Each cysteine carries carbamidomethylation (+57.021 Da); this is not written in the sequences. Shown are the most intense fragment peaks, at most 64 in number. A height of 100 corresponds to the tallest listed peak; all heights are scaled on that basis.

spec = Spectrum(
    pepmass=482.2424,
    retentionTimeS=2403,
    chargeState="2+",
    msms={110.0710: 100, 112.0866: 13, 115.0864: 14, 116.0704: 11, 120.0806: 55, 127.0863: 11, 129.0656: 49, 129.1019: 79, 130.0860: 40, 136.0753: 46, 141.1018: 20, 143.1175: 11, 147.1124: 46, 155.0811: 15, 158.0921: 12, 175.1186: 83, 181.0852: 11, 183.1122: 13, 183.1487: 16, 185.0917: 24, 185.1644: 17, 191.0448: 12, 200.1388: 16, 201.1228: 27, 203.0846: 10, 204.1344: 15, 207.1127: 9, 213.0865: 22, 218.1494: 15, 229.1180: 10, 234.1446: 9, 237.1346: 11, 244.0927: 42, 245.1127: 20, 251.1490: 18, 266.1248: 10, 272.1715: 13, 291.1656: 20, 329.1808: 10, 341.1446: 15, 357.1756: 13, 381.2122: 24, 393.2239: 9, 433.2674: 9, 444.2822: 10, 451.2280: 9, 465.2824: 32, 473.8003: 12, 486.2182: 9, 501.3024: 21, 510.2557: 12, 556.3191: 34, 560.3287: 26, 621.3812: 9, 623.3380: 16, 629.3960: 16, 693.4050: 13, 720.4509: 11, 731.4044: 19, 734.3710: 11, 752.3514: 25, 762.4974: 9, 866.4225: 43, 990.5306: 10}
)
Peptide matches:
- PDQLEYAK	confident
Molecular formula: C43H66N10O15
Mass error: -0.7 ppm
Matched intensity: 33%
Neutral mass: 962.470 Da
Termini: one end was not made by the enzyme
Residues the ladder does not order: none
What each peak is: y(1)-H2O (129.1019); y(1)-NH3 (130.0860); imm. Y (136.0753); y(1) (147.1124); a(2) (185.0917); y(2)-H2O (200.1388); y(2)-NH3 (201.1228); b(2) (213.0865); y(2) (218.1494); b(3) (341.1446); internal-DQL (357.1756); y(3) (381.2122); internal-DQLE (486.2182); y(4) (510.2557); y(5) (623.3380); y(6)-NH3 (734.3710); y(7) (866.4225)

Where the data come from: The sample: organism: Brassica napus; material: rapeseed protein isolate; extract: alkaline extraction, acid precipitation, soluble at pH 7.2, ultrafiltration 3 kDa. Peptides were generated by digestion with trypsin. How were the spectra acquired? On Orbitrap Exploris 480, using HCD.